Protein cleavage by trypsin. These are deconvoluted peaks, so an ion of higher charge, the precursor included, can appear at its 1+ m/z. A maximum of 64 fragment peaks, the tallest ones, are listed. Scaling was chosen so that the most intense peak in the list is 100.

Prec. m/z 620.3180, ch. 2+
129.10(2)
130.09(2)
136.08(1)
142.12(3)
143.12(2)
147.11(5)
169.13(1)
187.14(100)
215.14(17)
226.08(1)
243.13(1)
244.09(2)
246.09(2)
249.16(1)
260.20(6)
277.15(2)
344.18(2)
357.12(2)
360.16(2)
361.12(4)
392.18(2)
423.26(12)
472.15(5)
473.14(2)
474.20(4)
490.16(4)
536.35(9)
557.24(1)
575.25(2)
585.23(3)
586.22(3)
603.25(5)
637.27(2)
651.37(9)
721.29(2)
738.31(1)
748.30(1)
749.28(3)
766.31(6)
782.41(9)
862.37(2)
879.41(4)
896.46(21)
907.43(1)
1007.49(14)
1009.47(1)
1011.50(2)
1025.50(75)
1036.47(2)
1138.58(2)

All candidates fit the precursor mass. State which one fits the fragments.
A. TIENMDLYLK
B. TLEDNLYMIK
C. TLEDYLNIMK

TIENMDLYLK, choice A.

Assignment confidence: very high, 99%
Assigned peaks: 147.11 -> y1, 260.20 -> y2, 423.26 -> y3, 536.35 -> y4, 651.37 -> y5, 782.41 -> y6, 896.46 -> y7, 1025.50 -> y8, 1138.58 -> y9, 215.14 -> b2, 344.18 -> b3, 129.10 -> y1-H2O, 130.09 -> y1-NH3, 1007.49 -> y8-H2O, 187.14 -> a2, 226.08 -> internal-EN-H2O, 243.13 -> internal-IE, 244.09 -> internal-EN, 246.09 -> internal-NM, 249.16 -> internal-LY-CO, 277.15 -> internal-LY, 360.16 -> internal-MDL, 361.12 -> internal-NMD, 392.18 -> internal-DLY, 474.20 -> internal-NMDL, 490.16 -> internal-ENMD, 136.08 -> imm(Y)